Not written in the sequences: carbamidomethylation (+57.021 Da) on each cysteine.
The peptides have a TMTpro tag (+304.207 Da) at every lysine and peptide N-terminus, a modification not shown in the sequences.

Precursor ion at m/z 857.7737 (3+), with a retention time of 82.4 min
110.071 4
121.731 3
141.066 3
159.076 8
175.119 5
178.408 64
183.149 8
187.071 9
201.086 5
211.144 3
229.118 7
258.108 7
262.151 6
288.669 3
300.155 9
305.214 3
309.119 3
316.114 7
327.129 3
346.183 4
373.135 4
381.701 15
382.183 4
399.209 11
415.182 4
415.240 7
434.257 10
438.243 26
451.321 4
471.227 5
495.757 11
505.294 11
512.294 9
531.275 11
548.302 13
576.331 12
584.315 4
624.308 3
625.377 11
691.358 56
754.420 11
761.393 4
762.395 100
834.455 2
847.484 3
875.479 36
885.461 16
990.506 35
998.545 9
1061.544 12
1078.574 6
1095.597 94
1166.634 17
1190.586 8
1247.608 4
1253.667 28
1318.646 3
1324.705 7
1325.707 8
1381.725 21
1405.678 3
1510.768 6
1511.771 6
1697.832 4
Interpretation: EAADAIDAEGASAPLMELLHSR
Match confidence: high
Lower-ranked matches: n/a
PTMs: only the fixed ones; Calculated monoisotopic mass: 2570.2971 Da; Mass error: +0.8 ppm; Intensity explained: 80%; Bond coverage: 21 of 21; Protein's organism: Homo sapiens; Precursor neutral mass: 2570.299 Da; Order not shown by the fragments: none
Assignments: 175.119: y1 +R; 262.151: y2 +S; 399.209: y3 +H; 512.294: y4 +L; 625.377: y5 +L; 754.420: y6 +E; 885.461: y7 +M; 998.545: y8 +L; 1095.597: y9 +P; 548.302: y9^2+; 1166.634: y10 +A; 1253.667: y11 +S; 1324.705: y12 +A; 1381.725: y13 +G; 1510.768: y14 +E; 434.257: b1 +E; 505.294: b2 +A; 576.331: b3 +A; 691.358: b4 +D; 762.395: b5 +A; 875.479: b6 +I; 990.506: b7 +D; 1061.544: b8 +A; 1190.586: b9 +E; 1247.608: b10 +G; 1318.646: b11 +A; 1405.678: b12 +S; 382.183: y3-17; 1078.574: y9-17; 847.484: a6; 141.066: internal AS-18; 159.076: internal AS; 183.149: internal PL-28; 187.071: internal AD; 201.086: internal AE; 211.144: internal PL; 229.118: internal ID; 258.108: internal AAD; 300.155: internal DAI; 316.114: internal DAE; 373.135: internal DAEG; 415.182: internal DAID; 471.227: internal PLME; 584.315: internal PLMEL; 110.071: H immonium; 305.214: intact tag; 1325.707: y12 M+1; 1511.771: y14 M+1

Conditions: Species sampled: Homo sapiens. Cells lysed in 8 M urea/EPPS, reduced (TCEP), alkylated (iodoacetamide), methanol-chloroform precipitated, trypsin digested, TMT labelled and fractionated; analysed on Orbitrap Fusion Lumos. The protease used was trypsin. Note that the data were acquired on Orbitrap Fusion Lumos with HCD fragmentation.